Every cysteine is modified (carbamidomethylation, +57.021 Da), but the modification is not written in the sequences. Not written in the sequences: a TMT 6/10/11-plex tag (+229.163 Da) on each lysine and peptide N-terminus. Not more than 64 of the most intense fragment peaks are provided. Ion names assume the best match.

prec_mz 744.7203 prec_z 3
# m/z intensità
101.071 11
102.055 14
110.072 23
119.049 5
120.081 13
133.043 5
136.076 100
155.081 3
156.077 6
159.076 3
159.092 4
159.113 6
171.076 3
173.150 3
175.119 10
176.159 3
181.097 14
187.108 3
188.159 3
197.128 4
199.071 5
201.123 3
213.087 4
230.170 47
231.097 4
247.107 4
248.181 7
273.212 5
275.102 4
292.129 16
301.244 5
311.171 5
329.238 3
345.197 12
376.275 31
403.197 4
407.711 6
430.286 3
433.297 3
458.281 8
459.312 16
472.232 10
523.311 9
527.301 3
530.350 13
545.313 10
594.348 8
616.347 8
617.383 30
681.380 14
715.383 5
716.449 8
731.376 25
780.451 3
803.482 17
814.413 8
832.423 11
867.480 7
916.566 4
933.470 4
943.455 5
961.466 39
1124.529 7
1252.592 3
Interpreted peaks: 376.28 = y1, 523.31 = y2, 594.35 = y3, 681.38 = y4, 780.45 = y5, 867.48 = y6, 345.20 = b1, 458.28 = b2, 545.31 = b3, 616.35 = b4, 731.38 = b5, 832.42 = b6, 961.47 = b7, 1124.53 = b8, 1252.59 = b9, 459.31 = y2-64, 530.35 = y3-64, 617.38 = y4-64, 716.45 = y5-64, 803.48 = y6-64, 916.57 = y7-64, 527.30 = b3-18, 814.41 = b6-18, 943.46 = b7-18, 430.29 = a2, 933.47 = a7, 159.08 = internal SA, 159.11 = internal SV-28, 187.11 = internal SV, 201.12 = internal LS, 213.09 = internal TE-18, 231.10 = internal TE, 292.13 = internal YQ, 101.07 = imm. Q, 102.06 = imm. E, 136.08 = imm. Y, 230.17 = intact tag
Suggested sequence: DLSADTEYQISVSAM(ox)K (very high)
Molecular formula: C90[13C]8H160N20[15N]2O34S
Error: -0.3 ppm
Intensity explained: 76%
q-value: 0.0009
Taxon: Homo sapiens
Measured neutral mass: 2231.139 Da
Residues whose order the peaks leave open: none

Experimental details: The sample originates from Homo sapiens. Sample conditions: run type: fraction series; material: corneal stroma tissue (surgical lenticule); clinical group: myopia; tmt channels: low myopia (3 pools) and high myopia (3 pools); fraction: fraction 5. Protease: trypsin. Fragmentation by HCD; spectra measured on Q Exactive.